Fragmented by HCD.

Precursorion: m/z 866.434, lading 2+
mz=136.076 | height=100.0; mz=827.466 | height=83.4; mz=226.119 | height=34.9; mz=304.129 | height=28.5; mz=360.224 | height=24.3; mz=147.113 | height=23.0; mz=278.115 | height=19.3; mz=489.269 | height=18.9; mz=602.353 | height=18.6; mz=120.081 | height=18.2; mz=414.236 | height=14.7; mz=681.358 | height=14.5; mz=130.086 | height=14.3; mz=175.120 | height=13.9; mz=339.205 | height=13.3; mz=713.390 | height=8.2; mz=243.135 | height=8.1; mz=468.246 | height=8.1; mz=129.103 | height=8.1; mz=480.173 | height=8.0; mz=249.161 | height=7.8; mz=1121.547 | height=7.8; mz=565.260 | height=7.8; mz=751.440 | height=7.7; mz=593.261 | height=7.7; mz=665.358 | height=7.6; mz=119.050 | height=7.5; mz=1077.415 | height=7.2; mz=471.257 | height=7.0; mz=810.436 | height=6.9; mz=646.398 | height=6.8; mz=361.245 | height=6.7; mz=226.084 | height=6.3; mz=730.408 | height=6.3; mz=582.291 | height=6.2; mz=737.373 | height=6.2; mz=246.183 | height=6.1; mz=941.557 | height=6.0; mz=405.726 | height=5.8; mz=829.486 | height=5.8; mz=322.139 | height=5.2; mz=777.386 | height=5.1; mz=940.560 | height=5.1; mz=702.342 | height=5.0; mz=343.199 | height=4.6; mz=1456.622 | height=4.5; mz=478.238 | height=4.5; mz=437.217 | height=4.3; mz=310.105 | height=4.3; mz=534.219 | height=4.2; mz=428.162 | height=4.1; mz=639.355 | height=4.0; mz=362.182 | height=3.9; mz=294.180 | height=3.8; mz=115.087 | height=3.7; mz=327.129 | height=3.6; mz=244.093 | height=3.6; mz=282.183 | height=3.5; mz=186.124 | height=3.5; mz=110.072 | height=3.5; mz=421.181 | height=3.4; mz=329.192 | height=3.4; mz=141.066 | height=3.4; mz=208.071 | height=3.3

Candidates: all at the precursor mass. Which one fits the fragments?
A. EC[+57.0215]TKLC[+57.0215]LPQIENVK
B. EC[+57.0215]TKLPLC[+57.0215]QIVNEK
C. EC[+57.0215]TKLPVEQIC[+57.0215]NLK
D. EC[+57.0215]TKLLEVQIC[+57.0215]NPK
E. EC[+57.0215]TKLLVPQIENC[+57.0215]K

Option A: EC[+57.0215]TKLC[+57.0215]LPQIENVK. Matching the b and y ions to the spectrum gives 9 for A, 4 for B, 1 for C, 1 for D and 3 for E.

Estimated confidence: 90%
Identified fragments:
ion	m/z
y_1-H2O	129.103
y_1-NH3	130.086
y_1	147.113
y_2	246.183
int. LPQ	339.205
y_3-NH3	343.199
y_3	360.224
y_7-NH3²⁺	405.726
y_7²⁺	414.236
int. PQIE	468.246
y_4-H2O	471.257
y_4	489.269
int. PQIEN	582.291
y_5	602.353
int. PQIENV	681.358
y_6-NH3	713.390
y_6	730.408
y_7-NH3	810.436
y_7	827.466
y_8	940.560
y_8 M+1	941.557